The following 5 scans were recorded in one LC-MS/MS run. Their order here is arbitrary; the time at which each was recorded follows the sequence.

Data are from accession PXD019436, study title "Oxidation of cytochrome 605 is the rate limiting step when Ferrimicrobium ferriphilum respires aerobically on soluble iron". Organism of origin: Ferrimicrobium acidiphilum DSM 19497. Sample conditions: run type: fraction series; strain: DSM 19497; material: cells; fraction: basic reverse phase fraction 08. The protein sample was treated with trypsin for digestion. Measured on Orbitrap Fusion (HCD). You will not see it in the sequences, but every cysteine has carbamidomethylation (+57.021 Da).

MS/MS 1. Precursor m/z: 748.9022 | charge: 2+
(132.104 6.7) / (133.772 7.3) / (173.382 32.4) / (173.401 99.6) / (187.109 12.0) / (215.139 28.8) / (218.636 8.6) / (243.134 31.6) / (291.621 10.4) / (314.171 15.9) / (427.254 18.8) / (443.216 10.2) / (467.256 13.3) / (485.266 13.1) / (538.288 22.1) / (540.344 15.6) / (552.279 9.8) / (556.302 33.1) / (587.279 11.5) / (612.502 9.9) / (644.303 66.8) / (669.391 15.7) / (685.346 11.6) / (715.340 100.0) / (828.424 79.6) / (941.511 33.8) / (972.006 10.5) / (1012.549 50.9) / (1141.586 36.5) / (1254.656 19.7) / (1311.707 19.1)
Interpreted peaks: 187.109 y(2) +PA, 587.279 y(5) +ERD, 644.303 y(6) +G, 715.340 y(7) +A, 828.424 y(8) +I, 941.511 y(9) +L, 1012.549 y(10) +A, 1141.586 y(11) +E, 1254.656 y(12) +I, 243.134 b(2) +EI, 485.266 b(4) +IE, 556.302 b(5) +A, 669.391 b(6) +L, 467.256 b(4)-H2O, 538.288 b(5)-H2O, 215.139 a(2), 314.171 int IEA, 427.254 int IIEA
Ranking:
  EIIEALIAGERDPA (confidence 99%)
RT: 37.1 min

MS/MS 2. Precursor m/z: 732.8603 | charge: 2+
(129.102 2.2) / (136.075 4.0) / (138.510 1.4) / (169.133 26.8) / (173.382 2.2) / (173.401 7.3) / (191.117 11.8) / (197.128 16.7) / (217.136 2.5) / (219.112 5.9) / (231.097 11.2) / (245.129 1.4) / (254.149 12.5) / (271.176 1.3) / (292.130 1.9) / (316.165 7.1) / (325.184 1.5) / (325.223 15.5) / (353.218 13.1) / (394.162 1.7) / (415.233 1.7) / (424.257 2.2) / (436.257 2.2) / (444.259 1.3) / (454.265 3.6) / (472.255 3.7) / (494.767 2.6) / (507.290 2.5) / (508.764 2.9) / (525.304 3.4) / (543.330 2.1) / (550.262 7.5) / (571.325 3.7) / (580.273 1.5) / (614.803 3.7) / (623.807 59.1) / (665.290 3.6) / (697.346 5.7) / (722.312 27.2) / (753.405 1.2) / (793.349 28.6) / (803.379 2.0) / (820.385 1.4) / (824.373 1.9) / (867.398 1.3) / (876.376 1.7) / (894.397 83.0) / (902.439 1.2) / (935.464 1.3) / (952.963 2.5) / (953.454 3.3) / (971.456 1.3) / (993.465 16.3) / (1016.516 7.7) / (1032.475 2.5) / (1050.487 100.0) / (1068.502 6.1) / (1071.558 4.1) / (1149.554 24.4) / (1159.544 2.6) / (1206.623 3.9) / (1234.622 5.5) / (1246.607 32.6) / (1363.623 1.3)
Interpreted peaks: 231.097 y(2) +PD, 394.162 y(3) +Y, 550.262 y(4) +R, 665.290 y(5) +D, 722.312 y(6) +G, 793.349 y(7) +A, 894.397 y(8) +T, 993.465 y(9) +V, 1050.487 y(10) +G, 1149.554 y(11) +V, 1246.607 y(12) +P, 623.807 y(12)++, 697.346 y(13)++ +F, 219.112 b(2) +AF, 316.165 b(3) +P, 415.233 b(4) +V, 472.255 b(5) +G, 571.325 b(6) +V, 1071.558 b(11), 1234.622 b(12) +Y, 1032.475 y(10)-H2O, 614.803 y(12)-H2O++, 191.117 a(2), 444.259 a(5), 543.330 a(6), 1206.623 a(12), 169.133 int PV-CO, 197.128 int PV, 217.136 int FP-CO, 245.129 int FP, 254.149 int PVG, 353.218 int PVGV, 454.265 int PVGVT, 525.304 int PVGVTA, 136.075 imm(Y)
Ranking:
  AFPVGVTAGDRYPD (confidence 99%)
RT: 30.7 min

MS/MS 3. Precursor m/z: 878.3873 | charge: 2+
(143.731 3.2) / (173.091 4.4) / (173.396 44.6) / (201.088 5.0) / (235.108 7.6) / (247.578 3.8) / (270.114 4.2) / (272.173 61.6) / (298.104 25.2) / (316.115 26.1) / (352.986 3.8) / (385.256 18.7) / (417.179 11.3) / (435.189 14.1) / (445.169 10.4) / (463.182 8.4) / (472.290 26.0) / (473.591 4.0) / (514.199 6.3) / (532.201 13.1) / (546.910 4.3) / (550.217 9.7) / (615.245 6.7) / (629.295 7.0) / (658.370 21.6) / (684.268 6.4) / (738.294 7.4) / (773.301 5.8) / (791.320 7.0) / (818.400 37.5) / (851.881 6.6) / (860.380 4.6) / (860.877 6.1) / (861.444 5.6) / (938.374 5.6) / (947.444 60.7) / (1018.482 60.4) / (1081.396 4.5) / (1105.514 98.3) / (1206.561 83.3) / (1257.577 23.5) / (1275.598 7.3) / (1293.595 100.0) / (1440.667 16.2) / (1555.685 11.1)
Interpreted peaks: 272.173 y(2) +PR, 385.256 y(3) +L, 472.290 y(4) +S, 658.370 y(5) +W, 818.400 y(6) +C, 947.444 y(7) +E, 1018.482 y(8) +A, 1105.514 y(9) +S, 1206.561 y(10) +T, 1293.595 y(11) +S, 1440.667 y(12) +F, 1555.685 y(13) +D, 201.088 b(2) +Q(deam)A, 316.115 b(3) +D, 463.182 b(4) +F, 550.217 b(5) +S, 738.294 b(7) +TS, 938.374 b(9) +AE, 298.104 b(3)-H2O, 445.169 b(4)-H2O, 532.201 b(5)-H2O, 791.320 b(8)-H2O, 173.091 a(2), 435.189 a(4), 235.108 int FS
Ranking:
  Q(deam)ADFSTSAECWSLPR (confidence 99%)
RT: 34.9 min

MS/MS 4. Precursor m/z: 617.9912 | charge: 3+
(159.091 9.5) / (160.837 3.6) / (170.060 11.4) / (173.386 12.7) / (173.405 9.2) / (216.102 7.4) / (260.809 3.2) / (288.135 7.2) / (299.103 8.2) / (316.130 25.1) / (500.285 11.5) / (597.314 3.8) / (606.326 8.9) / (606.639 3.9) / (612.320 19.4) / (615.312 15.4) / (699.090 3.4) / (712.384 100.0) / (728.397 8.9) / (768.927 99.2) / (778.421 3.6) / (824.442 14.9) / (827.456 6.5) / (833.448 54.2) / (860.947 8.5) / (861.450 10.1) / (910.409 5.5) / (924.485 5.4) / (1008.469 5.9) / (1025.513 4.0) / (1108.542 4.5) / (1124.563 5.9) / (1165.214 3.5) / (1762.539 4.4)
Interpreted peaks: 500.285 y(4), 615.312 y(5) +D, 728.397 y(6) +I, 712.384 y(12)++, 768.927 y(13)++ +L, 833.448 y(14)++ +Q(deam), 316.130 b(2) +WQ(deam), 1025.513 b(8), 824.442 y(14)-H2O++, 299.103 b(2)-NH3, 288.135 a(2), 612.320 precursor-NH3+++, 159.091 imm(W)
Ranking:
  WQ(deam)LPDRVEVIDEVPR (confidence 99%)
RT: 36.0 min

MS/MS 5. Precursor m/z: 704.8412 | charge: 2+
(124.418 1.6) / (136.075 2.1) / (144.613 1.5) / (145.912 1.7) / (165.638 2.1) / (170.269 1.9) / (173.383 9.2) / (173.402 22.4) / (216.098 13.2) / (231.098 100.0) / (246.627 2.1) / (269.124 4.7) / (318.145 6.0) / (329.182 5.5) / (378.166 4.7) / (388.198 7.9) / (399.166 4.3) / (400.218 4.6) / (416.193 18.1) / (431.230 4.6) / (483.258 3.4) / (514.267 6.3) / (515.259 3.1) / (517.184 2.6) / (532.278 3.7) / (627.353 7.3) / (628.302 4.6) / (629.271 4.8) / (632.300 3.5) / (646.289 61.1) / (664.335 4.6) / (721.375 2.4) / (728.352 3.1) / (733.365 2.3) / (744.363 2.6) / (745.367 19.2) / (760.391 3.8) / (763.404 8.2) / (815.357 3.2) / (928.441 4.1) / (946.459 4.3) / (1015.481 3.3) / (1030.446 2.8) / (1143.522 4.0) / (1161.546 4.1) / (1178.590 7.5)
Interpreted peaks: 231.098 y(2) +PD, 378.166 y(3) +F, 646.289 y(6) +PGN, 216.098 b(2) +SQ, 329.182 b(3) +I, 400.218 b(4) +A, 664.335 b(6) +TY, 763.404 b(7) +V, 1178.590 b(11), 483.258 b(5)-H2O, 1161.546 b(11)-NH3, 269.124 int PGN, 416.193 int PGNF, 136.075 imm(Y)
Ranking:
  SQIATYVPGNFPD (confidence 99%)
RT: 36.9 min